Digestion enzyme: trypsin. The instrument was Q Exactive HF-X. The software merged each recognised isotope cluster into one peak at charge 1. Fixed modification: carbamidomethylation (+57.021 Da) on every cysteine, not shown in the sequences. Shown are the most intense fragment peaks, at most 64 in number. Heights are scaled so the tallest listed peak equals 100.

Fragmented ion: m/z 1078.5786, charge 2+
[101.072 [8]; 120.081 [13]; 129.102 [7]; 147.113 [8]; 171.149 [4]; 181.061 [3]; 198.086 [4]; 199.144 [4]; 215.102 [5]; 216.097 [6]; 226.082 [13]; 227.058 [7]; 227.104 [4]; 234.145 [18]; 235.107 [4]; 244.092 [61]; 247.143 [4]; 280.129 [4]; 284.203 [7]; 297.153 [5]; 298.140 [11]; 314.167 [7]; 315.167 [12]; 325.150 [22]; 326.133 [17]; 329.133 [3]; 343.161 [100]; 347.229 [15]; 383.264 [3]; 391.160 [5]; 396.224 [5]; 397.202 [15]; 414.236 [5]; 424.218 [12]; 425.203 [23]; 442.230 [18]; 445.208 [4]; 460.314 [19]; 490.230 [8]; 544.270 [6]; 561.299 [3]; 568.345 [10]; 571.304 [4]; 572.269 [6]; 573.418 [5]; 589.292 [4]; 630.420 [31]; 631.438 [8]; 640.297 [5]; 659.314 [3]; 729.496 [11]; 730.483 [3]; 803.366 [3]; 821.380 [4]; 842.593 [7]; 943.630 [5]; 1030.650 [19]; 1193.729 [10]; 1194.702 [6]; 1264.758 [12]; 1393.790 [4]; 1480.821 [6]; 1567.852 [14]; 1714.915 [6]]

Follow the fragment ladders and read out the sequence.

The precursor appears at m/z 1078.5786 with charge 2+; its neutral mass is 2155.143 Da.

In the y series, reading runs from the C-terminus and begins at water plus a proton (19.018):
y1 147.113: +128.095 = K
y2 234.145: +87.032 = S
y3 347.229: +113.084 = L/I
y4 460.314: +113.085 = L/I
y6 630.420: +170.106 = possibly A + V, or G + L/I (order not shown)
y7 729.496: +99.076 = V
y9 943.630: +214.134 = possibly L/I + T (order not shown)
y10 1030.650: +87.020 = S
y11 1193.729: +163.079 = Y
y12 1264.758: +71.029 = A
y13 1393.790: +129.032 = E
y14 1480.821: +87.031 = S
y15 1567.852: +87.031 = S
y16 1714.915: +147.063 = F
Spacing between the final y ion and MH+: 441.23 = an open gap

b-ion ladder, read starting at the N-terminus, from a single proton (1.007):
b2 244.092: +243.085 = possibly D + Q, or E + N, or G + W (order not shown)
b3 343.161: +99.069 = V
b4 442.230: +99.069 = V
b5 589.292: +147.062 = F

So far the sequence reads <gap 243.085>VVFSSEAYS<gap 214.134>V<gap 170.106>LLSK, with masses in place of the unread parts. Each L may be isoleucine.

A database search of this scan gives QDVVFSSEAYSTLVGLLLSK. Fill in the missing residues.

243.085 = QD (calculated 243.086)
214.134 = TL (calculated 214.132)
170.106 = GL (calculated 170.106)
Total: 2155.141 Da calculated, 2155.143 Da from the precursor.

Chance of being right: 99%
Interpreted peaks: a1 (101.072), F immonium (120.081), y1-H2O (129.102), y1 (147.113), internal-VV-CO (171.149), internal-VV (199.144), internal-DV (215.102), a2 (216.097), b2-H2O (226.082), y2 (234.145), internal-FS (235.107), b2 (244.092), internal-VF (247.143), a3 (315.167), b3-H2O (325.150), b3-NH3 (326.133), b3 (343.161), y3 (347.229), internal-LVGL (383.264), a4 (414.236), b4-H2O (424.218), b4-NH3 (425.203), b4 (442.230), y4 (460.314), a5 (561.299), b5-NH3 (572.269), b5 (589.292), y6 (630.420), b6-NH3 (659.314), y7 (729.496), y9 (943.630), y10 (1030.650), y11 (1193.729), y12 (1264.758), y13 (1393.790), y14 (1480.821), y15 (1567.852), y16 (1714.915)